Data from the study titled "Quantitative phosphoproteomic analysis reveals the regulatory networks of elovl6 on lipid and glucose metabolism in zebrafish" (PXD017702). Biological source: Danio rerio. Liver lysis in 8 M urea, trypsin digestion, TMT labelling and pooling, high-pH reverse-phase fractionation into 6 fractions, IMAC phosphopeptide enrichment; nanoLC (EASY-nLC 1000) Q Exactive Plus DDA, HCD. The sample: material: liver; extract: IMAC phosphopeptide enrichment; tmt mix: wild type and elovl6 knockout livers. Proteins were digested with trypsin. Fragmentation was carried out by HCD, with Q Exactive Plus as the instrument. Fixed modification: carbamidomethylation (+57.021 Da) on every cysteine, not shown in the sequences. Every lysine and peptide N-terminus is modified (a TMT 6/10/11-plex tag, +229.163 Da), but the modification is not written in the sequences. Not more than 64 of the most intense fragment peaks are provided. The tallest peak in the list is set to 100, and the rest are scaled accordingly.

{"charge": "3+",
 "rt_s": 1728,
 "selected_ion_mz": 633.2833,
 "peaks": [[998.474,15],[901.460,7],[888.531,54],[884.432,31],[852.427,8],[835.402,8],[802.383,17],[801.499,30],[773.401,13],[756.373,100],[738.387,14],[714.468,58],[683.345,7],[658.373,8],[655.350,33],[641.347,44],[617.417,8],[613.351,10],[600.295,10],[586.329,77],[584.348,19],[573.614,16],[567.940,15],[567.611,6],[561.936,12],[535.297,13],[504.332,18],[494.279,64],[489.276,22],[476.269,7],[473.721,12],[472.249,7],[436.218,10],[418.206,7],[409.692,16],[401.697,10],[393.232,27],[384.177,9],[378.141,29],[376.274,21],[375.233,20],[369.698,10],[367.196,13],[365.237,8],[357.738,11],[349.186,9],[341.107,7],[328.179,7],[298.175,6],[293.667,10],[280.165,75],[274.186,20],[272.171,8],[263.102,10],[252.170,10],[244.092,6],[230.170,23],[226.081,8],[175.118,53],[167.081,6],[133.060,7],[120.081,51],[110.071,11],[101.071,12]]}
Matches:
* YTFDQNM[Oxidation]S[Phospho]PNTVR, probability 0.99
Formula: C75[13C]4H122N20[15N]O29PS
Calculated mass: 1896.8280 Da
Precursor error: +0.0 ppm
Bond coverage: 11 of 12
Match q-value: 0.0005
Organism: Danio rerio
Observed mass: 1896.828 Da
Peak labels: Imm-Q = 101.071, Imm-F = 120.081, y1 = 175.118, tag ion = 230.170, int(DQ) = 244.092, int(FD) = 263.102, y2 = 274.186, y5^2 = 293.667, y6-H3PO4^2 = 328.179, a1 = 365.237, y3 = 375.233, b1 = 393.232, y7-H3PO4^2 = 401.697, y4-NH3 = 472.249, b2-H2O = 476.269, y4 = 489.276, b2 = 494.279, y5 = 586.329, a3 = 613.351, b3 = 641.347, y6-H3PO4 = 655.350, b4 = 756.373, y7-H3PO4 = 802.383, b5 = 884.432, b6 = 998.474